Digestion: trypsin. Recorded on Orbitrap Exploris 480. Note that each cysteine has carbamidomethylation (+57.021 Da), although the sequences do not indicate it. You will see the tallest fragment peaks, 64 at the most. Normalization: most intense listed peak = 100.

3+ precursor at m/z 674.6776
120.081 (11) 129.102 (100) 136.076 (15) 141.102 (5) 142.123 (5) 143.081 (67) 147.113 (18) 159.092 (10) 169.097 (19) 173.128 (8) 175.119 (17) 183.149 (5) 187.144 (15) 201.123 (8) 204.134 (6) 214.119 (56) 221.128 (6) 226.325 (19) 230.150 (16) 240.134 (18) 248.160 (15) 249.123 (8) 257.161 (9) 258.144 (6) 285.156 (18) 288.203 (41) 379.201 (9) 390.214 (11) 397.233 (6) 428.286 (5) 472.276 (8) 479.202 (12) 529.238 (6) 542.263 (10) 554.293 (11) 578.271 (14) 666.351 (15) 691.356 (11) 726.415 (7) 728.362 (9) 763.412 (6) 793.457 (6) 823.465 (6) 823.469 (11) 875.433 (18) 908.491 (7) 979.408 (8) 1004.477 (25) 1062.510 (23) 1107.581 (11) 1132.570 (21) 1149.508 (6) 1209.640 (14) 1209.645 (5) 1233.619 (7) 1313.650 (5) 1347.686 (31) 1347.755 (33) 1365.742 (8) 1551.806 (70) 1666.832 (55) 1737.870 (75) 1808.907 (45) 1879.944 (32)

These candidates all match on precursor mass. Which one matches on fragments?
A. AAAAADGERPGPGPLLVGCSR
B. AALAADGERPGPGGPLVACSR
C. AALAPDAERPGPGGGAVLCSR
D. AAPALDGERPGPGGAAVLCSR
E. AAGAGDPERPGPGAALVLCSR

The answer is AAAAADGERPGPGPLLVGCSR, option A. b and y ions matched: 14 for A, 3 for B, 3 for C, 5 for D and 3 for E.

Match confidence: 99%
Marked peaks:
143.081  b2
175.119  y1
214.119  b3
257.161  a4
285.156  b4
479.202  y4
578.271  y5
691.356  y6
763.412  b17-H2O^2
1209.640  y12
1313.650  b15-H2O
1365.742  y13
1551.806  y15
1666.832  y16
1737.870  y17
1808.907  y18
1879.944  y19
Probably mixed in: LTKEFSVYMTK (2+, m/z 673.85): y1 147.113, y2 248.160, y3 379.201, b4 472.276, y4 542.263, y6 728.362, y7 875.433, y8 1004.477, y9 1132.570, y10 1233.619